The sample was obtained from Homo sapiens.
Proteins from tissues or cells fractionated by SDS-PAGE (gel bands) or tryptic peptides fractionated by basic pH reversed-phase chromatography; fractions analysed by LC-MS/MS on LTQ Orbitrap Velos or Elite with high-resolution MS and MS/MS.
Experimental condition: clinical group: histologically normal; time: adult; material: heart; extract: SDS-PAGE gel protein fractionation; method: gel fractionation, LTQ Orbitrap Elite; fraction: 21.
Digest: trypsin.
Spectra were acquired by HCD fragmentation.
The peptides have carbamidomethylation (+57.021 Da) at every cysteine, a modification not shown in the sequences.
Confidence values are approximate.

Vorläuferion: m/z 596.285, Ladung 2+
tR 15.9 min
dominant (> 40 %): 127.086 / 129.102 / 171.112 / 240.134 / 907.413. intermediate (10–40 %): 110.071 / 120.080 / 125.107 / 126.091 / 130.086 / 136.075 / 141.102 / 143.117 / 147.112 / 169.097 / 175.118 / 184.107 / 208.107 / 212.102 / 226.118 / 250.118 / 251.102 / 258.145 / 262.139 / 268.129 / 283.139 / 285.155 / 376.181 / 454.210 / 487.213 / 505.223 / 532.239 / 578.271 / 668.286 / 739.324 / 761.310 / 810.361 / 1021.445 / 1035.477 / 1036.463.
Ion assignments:
y1 +K: 147.112
y2 +D: 262.139
y3 +N: 376.181
y4 +E: 505.223
y5 +Y: 668.286
y6 +A: 739.324
y7 +A: 810.361
y8 +P: 907.413
y8++: 454.210
b1 +(+42.01)-K: 171.112
b2 +N: 285.155
y1-H2O: 129.102
y1-NH3: 130.086
y4-H2O: 487.213
b2-NH3: 268.129
a1: 143.117
int PA-CO: 141.102
int PA: 169.097
int NP-CO: 184.107
int NP: 212.102
int PAA: 240.134
int NPA: 283.139
int PAAYE: 532.239
Imm-Y: 136.075
Peptide matches:
1. (+42.01)-KNPAAYENDK 0.99
Formula: C51H78N14O19; Theoretical neutral mass: 1190.5568 Da; Bonds covered: 9 of 9; Species: Homo sapiens; Measured neutral mass: 1190.555 Da